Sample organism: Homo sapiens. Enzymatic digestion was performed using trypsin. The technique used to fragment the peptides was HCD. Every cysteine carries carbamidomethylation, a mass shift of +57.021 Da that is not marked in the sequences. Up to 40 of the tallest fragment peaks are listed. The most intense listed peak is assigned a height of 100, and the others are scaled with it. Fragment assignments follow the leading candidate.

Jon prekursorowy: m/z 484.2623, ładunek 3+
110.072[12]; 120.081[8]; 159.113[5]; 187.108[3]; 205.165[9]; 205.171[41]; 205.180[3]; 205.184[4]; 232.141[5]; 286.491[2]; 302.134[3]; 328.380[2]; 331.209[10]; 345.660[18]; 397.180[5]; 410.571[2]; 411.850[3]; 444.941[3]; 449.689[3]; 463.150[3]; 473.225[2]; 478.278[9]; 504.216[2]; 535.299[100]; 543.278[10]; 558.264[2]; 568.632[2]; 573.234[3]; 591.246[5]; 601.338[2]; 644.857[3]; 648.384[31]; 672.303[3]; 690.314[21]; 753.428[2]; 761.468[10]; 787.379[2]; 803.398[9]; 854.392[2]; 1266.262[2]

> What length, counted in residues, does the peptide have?
Peptide length = 13 residues.

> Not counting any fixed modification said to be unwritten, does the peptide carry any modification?
Yes. On the peptide: oxidation on M6.

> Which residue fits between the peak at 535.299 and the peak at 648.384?
The two peaks differ by 113.085; this matches leucine or isoleucine (L/I), residue mass 113.084.

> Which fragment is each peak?
  232.141 y2
  331.209 y3
  478.278 y4
  535.299 y5
  648.384 y6
  761.468 y7
  187.108 b2
  302.134 b3
  543.278 b5
  690.314 b6
  803.398 b7
  672.303 b6-H2O
  159.113 a2
  504.216 internal DLQM[Oxidation]
  120.081 imm F

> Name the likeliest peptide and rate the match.
VSDLQM[Oxidation]LLGFVGR
Confidence in the match: 99%

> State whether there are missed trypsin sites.
Zero.